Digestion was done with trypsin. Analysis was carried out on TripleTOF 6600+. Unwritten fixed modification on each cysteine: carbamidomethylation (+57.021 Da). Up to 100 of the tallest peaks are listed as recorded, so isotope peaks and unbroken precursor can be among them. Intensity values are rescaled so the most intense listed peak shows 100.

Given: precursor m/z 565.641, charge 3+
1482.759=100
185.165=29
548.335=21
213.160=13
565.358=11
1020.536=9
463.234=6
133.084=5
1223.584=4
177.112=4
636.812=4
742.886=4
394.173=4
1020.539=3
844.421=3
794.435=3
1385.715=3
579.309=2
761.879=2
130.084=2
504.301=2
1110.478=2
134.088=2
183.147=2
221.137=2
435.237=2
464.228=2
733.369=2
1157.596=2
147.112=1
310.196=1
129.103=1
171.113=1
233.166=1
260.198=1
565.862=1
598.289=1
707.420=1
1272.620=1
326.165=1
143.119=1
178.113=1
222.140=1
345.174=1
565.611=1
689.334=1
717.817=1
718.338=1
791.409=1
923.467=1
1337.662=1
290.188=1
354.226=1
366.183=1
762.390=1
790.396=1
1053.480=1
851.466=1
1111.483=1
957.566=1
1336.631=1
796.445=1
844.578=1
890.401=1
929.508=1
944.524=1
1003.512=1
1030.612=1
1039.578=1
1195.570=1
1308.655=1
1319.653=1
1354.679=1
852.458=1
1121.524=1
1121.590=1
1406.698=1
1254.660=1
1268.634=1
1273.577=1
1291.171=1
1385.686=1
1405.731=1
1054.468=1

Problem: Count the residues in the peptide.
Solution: Residues: 15.

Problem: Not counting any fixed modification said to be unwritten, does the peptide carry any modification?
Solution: Nope.

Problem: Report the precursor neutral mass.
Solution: Subtract 1.00728 from the m/z and multiply the result by 3: 1693.901 Da.

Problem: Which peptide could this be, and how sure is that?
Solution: LVPLDHPESNYGLLK - confident, 99%

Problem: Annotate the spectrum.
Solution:
| m/z | ion |
|---|---|
| 129.103 | y1-H2O |
| 130.084 | y1-NH3 |
| 143.119 | internal GL-CO |
| 147.112 | y1 |
| 171.113 | internal GL |
| 185.165 | a2 |
| 213.160 | b2 |
| 260.198 | y2 |
| 579.309 | y10²⁺ |
| 636.812 | y11²⁺ |
| 707.420 | y6 |
| 733.369 | y13-NH3²⁺ |
| 791.409 | y14²⁺ |
| 794.435 | y7 |
| 923.467 | y8 |
| 1003.512 | y9-NH3 |
| 1020.536 | y9 |
| 1157.596 | y10 |
| 1272.620 | y11 |
| 1385.715 | y12 |
| 1482.759 | y13 |

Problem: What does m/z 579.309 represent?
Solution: What appears at m/z 579.309 is y10²⁺, namely the last 10 residues (HPESNYGLLK), charge 2+.

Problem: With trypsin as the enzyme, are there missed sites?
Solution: There are none.

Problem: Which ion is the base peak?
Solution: The peak at m/z 1482.759 belongs to y13, i.e. the last 13 residues (PLDHPESNYGLLK), charge 1+.

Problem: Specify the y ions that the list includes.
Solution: y1, y2, y6, y7, y8, y9, y10, y11, y12, y13 and y14.